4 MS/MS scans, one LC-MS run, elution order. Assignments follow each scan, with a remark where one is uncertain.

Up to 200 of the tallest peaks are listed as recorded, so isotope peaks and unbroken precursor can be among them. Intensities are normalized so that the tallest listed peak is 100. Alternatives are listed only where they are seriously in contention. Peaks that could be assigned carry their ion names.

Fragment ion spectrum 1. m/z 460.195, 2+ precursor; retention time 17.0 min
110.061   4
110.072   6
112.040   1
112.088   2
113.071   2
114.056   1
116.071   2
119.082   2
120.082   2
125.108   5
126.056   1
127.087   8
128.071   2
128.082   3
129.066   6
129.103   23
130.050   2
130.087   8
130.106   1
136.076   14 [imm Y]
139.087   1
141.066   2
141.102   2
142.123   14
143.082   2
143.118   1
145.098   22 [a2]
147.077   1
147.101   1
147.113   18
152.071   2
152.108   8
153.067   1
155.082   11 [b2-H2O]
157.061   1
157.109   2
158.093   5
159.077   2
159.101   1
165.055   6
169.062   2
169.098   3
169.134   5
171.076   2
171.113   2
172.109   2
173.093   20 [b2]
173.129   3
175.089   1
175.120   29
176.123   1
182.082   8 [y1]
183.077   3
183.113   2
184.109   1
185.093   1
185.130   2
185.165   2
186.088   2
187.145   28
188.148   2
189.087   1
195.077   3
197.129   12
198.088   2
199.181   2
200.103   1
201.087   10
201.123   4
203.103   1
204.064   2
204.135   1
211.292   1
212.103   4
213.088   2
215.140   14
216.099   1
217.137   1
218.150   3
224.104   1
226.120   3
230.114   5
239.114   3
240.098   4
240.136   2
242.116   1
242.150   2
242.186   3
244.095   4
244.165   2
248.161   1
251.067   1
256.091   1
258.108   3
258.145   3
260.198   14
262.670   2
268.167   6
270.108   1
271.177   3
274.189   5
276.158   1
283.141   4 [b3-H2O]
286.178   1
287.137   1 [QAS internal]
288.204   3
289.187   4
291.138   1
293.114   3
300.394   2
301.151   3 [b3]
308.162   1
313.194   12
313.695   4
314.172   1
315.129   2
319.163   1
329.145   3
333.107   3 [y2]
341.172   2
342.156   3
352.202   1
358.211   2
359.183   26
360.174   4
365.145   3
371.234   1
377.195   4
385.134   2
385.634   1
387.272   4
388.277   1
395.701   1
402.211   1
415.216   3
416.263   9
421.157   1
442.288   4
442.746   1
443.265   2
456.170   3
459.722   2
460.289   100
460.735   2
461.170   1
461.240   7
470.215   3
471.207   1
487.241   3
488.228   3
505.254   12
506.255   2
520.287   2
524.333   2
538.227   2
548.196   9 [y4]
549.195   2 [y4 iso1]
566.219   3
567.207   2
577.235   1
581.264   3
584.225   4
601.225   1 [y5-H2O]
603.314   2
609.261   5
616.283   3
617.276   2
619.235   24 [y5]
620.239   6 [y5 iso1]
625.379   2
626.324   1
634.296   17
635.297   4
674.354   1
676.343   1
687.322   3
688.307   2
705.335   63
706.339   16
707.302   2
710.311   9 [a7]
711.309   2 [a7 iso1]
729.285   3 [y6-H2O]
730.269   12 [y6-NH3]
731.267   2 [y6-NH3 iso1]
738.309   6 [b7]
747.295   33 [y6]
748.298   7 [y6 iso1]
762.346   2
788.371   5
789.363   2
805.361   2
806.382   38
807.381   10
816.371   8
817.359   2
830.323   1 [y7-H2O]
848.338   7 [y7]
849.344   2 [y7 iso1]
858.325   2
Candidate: ATQASQEY + a sodium ion in place of a proton (+21.982 Da) (site open), fairly confident
Species: Homo sapiens; Precursor neutral mass: 918.375 Da

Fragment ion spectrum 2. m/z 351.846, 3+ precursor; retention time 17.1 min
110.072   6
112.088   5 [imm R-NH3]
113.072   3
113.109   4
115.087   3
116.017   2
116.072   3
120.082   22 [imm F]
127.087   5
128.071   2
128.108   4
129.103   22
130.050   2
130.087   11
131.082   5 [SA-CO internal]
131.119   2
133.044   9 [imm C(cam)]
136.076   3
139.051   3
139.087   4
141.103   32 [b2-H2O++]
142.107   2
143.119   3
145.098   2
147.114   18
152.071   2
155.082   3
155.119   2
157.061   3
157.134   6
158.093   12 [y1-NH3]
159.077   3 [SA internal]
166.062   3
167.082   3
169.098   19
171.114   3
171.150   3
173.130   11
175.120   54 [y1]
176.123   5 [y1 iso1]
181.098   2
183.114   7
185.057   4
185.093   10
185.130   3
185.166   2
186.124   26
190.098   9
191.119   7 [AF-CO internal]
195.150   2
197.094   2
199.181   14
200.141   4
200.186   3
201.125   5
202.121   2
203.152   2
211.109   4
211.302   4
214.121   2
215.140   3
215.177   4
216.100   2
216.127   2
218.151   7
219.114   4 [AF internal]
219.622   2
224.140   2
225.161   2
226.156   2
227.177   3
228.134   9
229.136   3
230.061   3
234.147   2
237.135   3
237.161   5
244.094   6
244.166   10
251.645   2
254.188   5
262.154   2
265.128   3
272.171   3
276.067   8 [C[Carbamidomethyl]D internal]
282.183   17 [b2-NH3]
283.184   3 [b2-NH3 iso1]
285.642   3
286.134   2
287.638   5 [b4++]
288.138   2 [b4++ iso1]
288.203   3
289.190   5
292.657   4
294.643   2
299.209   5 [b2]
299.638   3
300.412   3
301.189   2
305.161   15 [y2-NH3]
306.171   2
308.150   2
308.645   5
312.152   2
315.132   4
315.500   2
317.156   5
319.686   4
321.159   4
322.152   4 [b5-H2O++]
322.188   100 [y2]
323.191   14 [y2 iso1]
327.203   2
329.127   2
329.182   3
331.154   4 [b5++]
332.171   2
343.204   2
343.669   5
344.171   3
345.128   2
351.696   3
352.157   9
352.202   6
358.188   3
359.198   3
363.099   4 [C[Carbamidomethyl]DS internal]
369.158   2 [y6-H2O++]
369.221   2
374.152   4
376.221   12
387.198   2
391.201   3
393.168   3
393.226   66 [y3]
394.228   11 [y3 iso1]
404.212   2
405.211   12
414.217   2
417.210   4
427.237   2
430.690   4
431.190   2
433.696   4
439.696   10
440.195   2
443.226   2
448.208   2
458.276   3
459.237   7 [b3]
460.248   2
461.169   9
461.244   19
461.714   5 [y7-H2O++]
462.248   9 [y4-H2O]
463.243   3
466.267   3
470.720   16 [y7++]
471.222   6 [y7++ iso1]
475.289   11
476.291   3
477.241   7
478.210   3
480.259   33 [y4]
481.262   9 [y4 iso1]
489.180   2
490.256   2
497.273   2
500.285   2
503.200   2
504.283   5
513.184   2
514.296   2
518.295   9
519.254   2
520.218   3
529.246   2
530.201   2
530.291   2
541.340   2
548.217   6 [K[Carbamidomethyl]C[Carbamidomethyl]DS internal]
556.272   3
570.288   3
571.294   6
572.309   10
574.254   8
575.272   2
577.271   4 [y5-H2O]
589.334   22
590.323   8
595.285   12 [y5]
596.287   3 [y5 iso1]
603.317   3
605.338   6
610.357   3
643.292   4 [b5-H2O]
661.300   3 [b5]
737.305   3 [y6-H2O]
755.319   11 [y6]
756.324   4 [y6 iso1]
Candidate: LK[Carbamidomethyl]C[Carbamidomethyl]DSAFR, leaning
Precursor neutral mass: 1052.516 Da

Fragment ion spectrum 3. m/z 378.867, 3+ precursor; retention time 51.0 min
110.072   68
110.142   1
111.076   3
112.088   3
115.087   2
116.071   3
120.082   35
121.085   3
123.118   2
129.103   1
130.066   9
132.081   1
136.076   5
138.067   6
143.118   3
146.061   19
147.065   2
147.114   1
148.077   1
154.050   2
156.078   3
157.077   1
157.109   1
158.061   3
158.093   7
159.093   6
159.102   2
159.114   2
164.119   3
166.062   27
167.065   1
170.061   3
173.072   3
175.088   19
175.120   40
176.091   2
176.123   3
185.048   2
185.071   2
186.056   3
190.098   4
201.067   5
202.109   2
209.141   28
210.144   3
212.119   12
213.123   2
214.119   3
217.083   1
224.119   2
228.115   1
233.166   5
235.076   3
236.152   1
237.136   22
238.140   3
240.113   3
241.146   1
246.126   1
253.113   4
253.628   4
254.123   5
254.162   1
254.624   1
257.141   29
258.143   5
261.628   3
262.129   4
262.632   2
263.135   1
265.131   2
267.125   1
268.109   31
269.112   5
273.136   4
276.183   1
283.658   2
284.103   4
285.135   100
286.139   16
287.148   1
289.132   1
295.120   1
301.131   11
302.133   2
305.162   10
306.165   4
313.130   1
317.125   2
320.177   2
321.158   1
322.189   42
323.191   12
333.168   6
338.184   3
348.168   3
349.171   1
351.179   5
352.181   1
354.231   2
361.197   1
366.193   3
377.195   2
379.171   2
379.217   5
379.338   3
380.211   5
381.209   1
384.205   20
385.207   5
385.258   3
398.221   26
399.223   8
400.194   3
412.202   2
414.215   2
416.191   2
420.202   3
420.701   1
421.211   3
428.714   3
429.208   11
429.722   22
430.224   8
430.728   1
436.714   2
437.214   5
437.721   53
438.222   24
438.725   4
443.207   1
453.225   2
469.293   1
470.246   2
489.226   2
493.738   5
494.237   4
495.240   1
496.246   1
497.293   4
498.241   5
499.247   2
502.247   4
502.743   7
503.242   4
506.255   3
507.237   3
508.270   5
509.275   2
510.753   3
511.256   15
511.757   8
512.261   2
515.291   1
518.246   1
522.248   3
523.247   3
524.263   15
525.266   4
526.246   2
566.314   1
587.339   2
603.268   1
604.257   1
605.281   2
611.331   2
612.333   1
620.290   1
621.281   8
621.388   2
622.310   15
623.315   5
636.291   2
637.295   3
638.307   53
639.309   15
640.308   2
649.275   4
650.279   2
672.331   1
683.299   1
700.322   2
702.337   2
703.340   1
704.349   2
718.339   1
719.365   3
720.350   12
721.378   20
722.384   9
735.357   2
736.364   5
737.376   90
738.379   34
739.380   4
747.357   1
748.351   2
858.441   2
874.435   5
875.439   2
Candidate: not identified
Precursor neutral mass: 1133.579 Da

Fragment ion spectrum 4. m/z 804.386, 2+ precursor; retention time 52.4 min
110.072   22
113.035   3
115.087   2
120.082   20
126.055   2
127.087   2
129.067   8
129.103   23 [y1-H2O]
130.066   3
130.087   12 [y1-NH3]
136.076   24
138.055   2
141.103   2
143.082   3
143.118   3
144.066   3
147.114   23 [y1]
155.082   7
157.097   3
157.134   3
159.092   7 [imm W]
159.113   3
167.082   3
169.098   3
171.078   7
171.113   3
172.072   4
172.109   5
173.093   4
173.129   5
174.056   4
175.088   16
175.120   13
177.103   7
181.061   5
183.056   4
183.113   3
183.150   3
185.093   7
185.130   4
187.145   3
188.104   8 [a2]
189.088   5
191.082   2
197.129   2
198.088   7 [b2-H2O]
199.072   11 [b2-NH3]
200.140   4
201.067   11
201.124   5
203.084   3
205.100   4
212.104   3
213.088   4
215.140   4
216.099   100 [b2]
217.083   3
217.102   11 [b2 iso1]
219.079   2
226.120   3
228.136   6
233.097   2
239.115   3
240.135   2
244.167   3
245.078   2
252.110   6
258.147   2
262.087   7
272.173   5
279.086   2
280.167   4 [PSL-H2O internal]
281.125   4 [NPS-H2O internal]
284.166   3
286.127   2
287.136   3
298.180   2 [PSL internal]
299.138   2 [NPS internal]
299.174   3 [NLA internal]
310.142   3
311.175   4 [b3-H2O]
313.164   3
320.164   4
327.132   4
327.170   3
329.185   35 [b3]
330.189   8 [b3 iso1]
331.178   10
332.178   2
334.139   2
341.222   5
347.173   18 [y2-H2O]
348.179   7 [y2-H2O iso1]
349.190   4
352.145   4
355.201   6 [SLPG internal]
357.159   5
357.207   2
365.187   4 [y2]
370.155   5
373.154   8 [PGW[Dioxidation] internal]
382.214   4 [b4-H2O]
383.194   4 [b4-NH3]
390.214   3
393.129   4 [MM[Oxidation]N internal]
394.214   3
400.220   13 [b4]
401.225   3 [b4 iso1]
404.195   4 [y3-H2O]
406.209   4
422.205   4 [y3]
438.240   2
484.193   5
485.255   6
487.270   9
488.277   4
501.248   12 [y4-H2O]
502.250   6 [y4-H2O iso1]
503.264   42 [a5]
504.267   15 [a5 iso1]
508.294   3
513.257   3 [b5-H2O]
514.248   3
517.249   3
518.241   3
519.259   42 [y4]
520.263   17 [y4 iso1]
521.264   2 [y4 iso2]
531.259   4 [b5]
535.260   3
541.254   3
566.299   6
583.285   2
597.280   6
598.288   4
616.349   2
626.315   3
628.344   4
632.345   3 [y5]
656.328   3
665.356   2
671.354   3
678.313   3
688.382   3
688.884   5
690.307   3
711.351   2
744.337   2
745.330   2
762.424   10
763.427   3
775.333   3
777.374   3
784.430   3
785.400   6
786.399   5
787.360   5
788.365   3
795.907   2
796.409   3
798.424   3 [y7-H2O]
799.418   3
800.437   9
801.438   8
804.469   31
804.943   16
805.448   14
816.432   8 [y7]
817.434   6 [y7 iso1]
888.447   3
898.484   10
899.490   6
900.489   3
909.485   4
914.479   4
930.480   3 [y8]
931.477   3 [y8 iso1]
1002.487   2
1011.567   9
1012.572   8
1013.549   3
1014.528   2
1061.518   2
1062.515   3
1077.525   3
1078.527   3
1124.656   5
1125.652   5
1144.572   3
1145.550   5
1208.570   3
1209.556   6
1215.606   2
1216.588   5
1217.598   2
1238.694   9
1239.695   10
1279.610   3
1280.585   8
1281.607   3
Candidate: TNLAMM[Oxidation]NPSLPGW[Dioxidation]K, leaning / TNLAM[Oxidation]MNPSLPGW[Dioxidation]K, doubtful
Localization is not certain.
Species: Homo sapiens; Precursor neutral mass: 1606.757 Da

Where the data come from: Taxon: Homo sapiens. The digest was prepared with trypsin. MS/MS on Q Exactive, fragmentation by HCD.